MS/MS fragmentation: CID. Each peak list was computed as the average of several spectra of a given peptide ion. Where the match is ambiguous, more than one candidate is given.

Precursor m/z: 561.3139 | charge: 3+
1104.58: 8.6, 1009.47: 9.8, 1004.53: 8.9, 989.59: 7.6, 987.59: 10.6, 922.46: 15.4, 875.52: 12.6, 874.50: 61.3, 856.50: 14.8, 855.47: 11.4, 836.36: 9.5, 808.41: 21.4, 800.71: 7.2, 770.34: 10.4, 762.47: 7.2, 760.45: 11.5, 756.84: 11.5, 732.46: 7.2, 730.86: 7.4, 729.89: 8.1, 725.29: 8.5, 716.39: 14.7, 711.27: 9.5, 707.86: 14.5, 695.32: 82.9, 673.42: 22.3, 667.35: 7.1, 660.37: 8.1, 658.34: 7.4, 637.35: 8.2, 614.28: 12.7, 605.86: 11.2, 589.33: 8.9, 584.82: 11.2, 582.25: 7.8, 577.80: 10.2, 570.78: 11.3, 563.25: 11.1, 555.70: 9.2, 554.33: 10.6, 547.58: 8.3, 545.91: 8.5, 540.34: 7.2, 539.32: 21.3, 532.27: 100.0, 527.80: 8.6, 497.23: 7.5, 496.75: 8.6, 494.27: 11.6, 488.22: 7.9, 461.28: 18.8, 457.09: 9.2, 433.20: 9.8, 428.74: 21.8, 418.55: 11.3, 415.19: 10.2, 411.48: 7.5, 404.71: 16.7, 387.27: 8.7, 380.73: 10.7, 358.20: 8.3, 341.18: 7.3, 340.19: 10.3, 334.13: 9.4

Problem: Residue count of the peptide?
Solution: Its length is 15 residues.

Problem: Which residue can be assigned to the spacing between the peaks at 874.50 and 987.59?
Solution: Measured gap 113.09 versus residue mass 113.08: a match to leucine or isoleucine (L/I).

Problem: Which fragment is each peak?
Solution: y3 (358.20), y5 (532.27), y6 (695.32), y7 (808.41), y7(2+) (404.71), y8 (922.46), y9 (1009.47), y13(2+) (716.39), b4 (461.28), b6 (673.42), b7 (760.45), b7(2+) (380.73), b8 (874.50), b9 (987.59), y3-H2O (340.19), y3-NH3 (341.18), y10-H2O (1104.58), y13-NH3(2+) (707.86), b8-H2O (856.50), b8-H2O(2+) (428.74), a7 (732.46), b8 isotope (875.52)

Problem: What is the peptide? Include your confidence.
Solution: IHPLVISNLYSSPNK
ID confidence: near certain, 99%
Runners-up: nothing close

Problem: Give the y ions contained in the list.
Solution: y3, y5, y6, y7, y8, y9 and y13.

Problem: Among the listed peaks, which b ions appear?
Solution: b4, b6, b7, b8 and b9.

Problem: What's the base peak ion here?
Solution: m/z 532.27, ion y5, the last 5 residues (SSPNK), charge 1+.

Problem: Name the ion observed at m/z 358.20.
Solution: m/z 358.20 represents y3, namely the last 3 residues (PNK), charge 1+.